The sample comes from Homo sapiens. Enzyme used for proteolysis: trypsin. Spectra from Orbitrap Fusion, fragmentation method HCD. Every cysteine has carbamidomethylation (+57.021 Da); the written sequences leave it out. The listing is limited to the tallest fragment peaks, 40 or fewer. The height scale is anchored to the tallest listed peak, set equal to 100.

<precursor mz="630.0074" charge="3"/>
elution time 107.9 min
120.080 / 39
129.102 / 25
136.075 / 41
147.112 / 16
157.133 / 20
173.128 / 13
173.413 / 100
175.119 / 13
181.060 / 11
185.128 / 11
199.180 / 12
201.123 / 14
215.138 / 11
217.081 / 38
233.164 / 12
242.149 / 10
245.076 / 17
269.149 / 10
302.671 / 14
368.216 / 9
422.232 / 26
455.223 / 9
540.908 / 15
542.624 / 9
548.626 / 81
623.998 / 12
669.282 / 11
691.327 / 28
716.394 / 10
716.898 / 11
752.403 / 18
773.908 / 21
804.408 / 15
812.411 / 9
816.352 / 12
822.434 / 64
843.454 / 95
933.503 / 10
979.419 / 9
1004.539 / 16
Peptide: ALYEDVILQPGTQEALK
Conf.: probable
Modified residues: none; Molecular formula: C85H138N20O28; Theoretical neutral mass: 1886.9989 Da; Error: +0.8 ppm; Explained intensity: 32%; Cleavages seen: 5 of 16; Protein match: E1A-binding protein p400 (EP400, Q96L91); Protein's organism: Homo sapiens; Order not fixed by the main ion series: A1-L2, Y3-V6, L8-Q9, P10-L16
What each peak is: y1 (147.112) | y8 (843.454) | y8^2 (422.232) | b2 (185.128) | b6 (691.327) | b7 (804.408) | y1-H2O (129.102) | a2 (157.133) | precursor-H2O^3 (623.998) | imm. Y (136.075)